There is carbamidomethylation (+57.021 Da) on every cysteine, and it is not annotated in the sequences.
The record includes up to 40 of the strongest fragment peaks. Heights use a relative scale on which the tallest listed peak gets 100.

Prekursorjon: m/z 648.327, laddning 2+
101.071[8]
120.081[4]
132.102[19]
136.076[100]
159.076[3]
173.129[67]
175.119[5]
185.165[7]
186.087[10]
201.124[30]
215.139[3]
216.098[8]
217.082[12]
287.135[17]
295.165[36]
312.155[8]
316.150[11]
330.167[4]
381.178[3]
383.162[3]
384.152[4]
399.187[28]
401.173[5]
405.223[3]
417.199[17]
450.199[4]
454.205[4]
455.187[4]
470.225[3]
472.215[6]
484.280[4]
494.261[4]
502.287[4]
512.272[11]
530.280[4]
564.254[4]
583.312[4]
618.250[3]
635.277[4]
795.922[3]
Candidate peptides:
#1 SIDTIANTGQYL - 99%
Mods: none; Calculated mass: 1294.6405 Da; Bonds covered: 6 of 11; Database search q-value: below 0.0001; From protein: Proteasome-associated ATPase (arc, Q0RLU1); Taxon: Frankia alni; Observed mass: 1294.639 Da; Order not shown by the fragments: S1-I2, A6-Q10
Ions assigned: 101.071 (imm. Q), 132.102 (y1), 136.076 (imm. Y), 159.076 (int. TG), 173.129 (a2), 186.087 (int. AN), 201.124 (b2), 215.139 (int. TI), 216.098 (int. NT), 217.082 (int. DT), 287.135 (int. ANT), 295.165 (y2), 312.155 (int. IDT-H2O), 316.150 (b3), 330.167 (int. IDT), 399.187 (b4-H2O), 417.199 (b4), 450.199 (int. TGQY), 502.287 (a5), 512.272 (b5-H2O), 530.280 (b5), 583.312 (b6-H2O)

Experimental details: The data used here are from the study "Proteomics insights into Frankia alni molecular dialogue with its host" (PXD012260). Sampled organism(s): Frankia alni ACN14a. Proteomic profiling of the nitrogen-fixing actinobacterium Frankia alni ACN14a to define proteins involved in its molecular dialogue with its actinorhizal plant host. The sample: strain: ACN14a. The protease here was trypsin. Acquired on Q Exactive.